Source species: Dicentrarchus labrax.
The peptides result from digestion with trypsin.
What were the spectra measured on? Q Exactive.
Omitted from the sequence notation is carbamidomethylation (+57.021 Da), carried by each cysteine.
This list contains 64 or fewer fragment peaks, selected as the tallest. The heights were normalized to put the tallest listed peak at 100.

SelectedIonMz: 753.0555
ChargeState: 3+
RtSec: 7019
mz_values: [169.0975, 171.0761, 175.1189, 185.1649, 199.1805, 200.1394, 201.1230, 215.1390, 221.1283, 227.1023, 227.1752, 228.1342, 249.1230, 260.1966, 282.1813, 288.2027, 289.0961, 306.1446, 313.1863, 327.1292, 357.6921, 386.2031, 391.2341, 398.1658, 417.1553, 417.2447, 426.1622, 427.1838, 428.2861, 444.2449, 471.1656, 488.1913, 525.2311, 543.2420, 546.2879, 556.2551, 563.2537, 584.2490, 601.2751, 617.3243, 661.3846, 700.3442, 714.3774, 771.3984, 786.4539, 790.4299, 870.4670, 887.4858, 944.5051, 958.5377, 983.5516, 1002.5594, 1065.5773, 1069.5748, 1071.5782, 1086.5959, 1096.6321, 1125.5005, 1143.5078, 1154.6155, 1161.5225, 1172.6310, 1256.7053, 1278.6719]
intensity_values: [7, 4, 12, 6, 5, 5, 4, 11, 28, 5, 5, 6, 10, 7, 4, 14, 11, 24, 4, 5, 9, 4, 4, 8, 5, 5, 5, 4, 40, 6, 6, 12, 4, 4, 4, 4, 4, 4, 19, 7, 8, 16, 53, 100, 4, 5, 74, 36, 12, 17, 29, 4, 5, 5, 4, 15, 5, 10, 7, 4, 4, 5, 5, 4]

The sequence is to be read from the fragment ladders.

Converting the precursor at m/z 753.0555 (3+) to neutral mass gives 2256.145 Da.

y ions: C-terminus first, starting mass water plus a proton (19.018):
y1 175.1189: +156.1011 = R
y2 288.2027: +113.0838 = L/I
y3 417.2447: +129.0420 = E
y4 546.2879: +129.0432 = E
y5 617.3243: +71.0364 = A
y6 714.3774: +97.0531 = P
y7 771.3984: +57.0210 = G
y8 870.4670: +99.0686 = V
y9 983.5516: +113.0846 = L/I
y10 1096.6321: +113.0805 = L/I
Gap between the last y ion and the whole peptide (MH+): 1160.52 = an unread stretch

The b ladder begins at 1.007 (a proton) and is read from the N-terminus:
b ion 289.0961: +288.0888 = a gap that fits C(+57.02) + Q (order open)
b ion 417.1553: +128.0592 = Q
b ion 488.1913: +71.0360 = A
b ion 601.2751: +113.0838 = L/I
b ion 700.3442: +99.0691 = V
b ion 1161.5225: +461.1783 = an unread stretch

What the steps support is [288.0888 Da]QALV[461.1783 Da]LLVGPAEELR; they leave the rest open. Any L could be I.

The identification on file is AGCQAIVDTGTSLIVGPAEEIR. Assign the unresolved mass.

288.0888: AGC[Carbamidomethyl], 288.089 by calculation
461.1783: DTGTS, 461.176 by calculation
Calculated mass 2256.142 Da; observed 2256.145 Da.

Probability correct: 99%
Fragment ions:
175.1189,y1
288.2027,y2
417.2447,y3
546.2879,y4
617.3243,y5
714.3774,y6
357.6921,y6^2
771.3984,y7
386.2031,y7^2
870.4670,y8
983.5516,y9
1096.6321,y10
289.0961,b3
417.1553,b4
488.1913,b5
601.2751,b6
700.3442,b7
1161.5225,b12
471.1656,b5-NH3
584.2490,b6-NH3
1143.5078,b12-H2O
169.0975,internal PA
199.1805,internal LI-CO
201.1230,internal SL
227.1752,internal LI
313.1863,internal QAI
427.1838,internal PAEE
Further peaks fit a co-eluting peptide: TFGLQATNMLPALK, 2+, precursor 752.92. Ions: b2 249.1230, y2 260.1966, b3 306.1446, y4 428.2861, y7 786.4539, y9 958.5377, y10 1086.5959, y12 1256.7053